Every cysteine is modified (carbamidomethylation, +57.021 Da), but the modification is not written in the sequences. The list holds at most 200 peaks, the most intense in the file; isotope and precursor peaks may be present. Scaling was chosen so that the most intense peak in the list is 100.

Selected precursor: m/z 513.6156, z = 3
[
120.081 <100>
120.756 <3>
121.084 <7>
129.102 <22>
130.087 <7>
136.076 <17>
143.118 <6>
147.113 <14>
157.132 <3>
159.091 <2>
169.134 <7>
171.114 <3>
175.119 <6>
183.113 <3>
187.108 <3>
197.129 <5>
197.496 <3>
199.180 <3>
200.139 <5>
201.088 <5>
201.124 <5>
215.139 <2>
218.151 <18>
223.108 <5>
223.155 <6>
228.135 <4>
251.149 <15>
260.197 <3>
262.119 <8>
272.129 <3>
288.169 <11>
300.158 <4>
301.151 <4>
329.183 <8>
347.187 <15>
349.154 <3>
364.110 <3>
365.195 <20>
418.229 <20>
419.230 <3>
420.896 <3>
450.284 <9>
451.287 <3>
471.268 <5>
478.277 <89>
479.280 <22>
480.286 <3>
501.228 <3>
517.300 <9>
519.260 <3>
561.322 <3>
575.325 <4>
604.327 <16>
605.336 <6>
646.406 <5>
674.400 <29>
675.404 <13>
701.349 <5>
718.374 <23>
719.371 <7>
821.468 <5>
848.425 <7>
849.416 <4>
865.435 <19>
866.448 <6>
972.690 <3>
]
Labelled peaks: 147.113 = y1 +K, 218.151 = y2 +A, 347.187 = y3 +E, 418.229 = y4 +A, 517.300 = y5 +V, 604.327 = y6 +S, 718.374 = y7 +N, 865.435 = y8 +F, 251.149 = b2 +HL, 365.195 = b3 +N, 478.277 = b4 +L, 575.325 = b5 +P, 288.169 = b5++, 674.400 = b6 +V, 821.468 = b7 +F, 129.102 = y1-H2O, 130.087 = y1-NH3, 200.139 = y2-H2O, 201.124 = y2-NH3, 329.183 = y3-H2O, 701.349 = y7-NH3, 848.425 = y8-NH3, 223.155 = a2, 450.284 = a4, 646.406 = a6, 143.118 = int(VA-CO), 169.134 = int(PV-CO), 171.114 = int(VA), 187.108 = int(SV), 197.129 = int(PV), 201.088 = int(AE), 228.135 = int(LN), 262.119 = int(FN), 300.158 = int(VAE), 301.151 = int(NSV), 349.154 = int(FNS), 120.081 = imm F, 121.084 = imm F isotope, 419.230 = y4 isotope, 451.287 = a4 isotope, 479.280 = b4 isotope, 480.286 = b4 2nd isotope, 605.336 = y6 isotope, 675.404 = b6 isotope, 719.371 = y7 isotope
Best match: HLNLPVFNSVAEAK - 99%
Mods: none
Formula: C70H111N19O20
Theoretical neutral mass: 1537.8253 Da
Error: -0.2 ppm
Measured neutral mass: 1537.825 Da

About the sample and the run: Protein cleavage by trypsin. The mass spectrometer was Q Exactive HF.